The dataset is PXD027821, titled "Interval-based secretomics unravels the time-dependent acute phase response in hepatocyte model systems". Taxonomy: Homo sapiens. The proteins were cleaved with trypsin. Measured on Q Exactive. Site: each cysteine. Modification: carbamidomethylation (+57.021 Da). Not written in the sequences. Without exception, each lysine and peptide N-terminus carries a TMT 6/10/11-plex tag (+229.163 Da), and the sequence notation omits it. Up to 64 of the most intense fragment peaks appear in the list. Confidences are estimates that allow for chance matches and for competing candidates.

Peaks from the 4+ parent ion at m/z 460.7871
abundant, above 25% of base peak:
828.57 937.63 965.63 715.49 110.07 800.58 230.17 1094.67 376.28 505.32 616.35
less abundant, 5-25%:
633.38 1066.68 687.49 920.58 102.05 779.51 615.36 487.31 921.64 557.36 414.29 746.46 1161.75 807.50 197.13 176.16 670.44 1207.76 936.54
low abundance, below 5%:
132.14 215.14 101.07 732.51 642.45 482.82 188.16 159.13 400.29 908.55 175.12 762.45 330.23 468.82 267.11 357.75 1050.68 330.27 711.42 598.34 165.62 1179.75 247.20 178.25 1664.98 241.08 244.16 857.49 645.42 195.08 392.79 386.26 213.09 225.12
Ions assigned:
| m/z | ion |
|---|---|
| 376.28 | y1 +K |
| 505.32 | y2 +E |
| 633.38 | y3 +Q |
| 746.46 | y4 +L |
| 715.49 | b2 +QK |
| 828.57 | b3 +L |
| 965.63 | b4 +H |
| 1094.67 | b5 +E |
| 1207.76 | b6 +L |
| 487.31 | y2-H2O |
| 244.16 | y2-H2O 2+ |
| 615.36 | y3-H2O |
| 616.35 | y3-NH3 |
| 857.49 | y5-H2O |
| 330.23 | a1 |
| 687.49 | a2 |
| 800.58 | a3 |
| 937.63 | a4 |
| 1066.68 | a5 |
| 1179.75 | a6 |
| 267.11 | internal-HE |
| 101.07 | imm Q |
| 102.05 | imm E |
| 110.07 | imm H |
| 230.17 | whole tag |
Likeliest peptide: QKLHELQEK [99%]
Modifications: only the fixed ones
Formula: C74[13C]12H145N18[15N]3O22
Monoisotopic mass: 1839.1187 Da
Explained intensity: 81%
Bonds covered: 7 of 8
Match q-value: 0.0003
Source protein: Apolipoprotein A-I (APOA1, P02647)
Residues whose order the peaks leave open: Q1-K2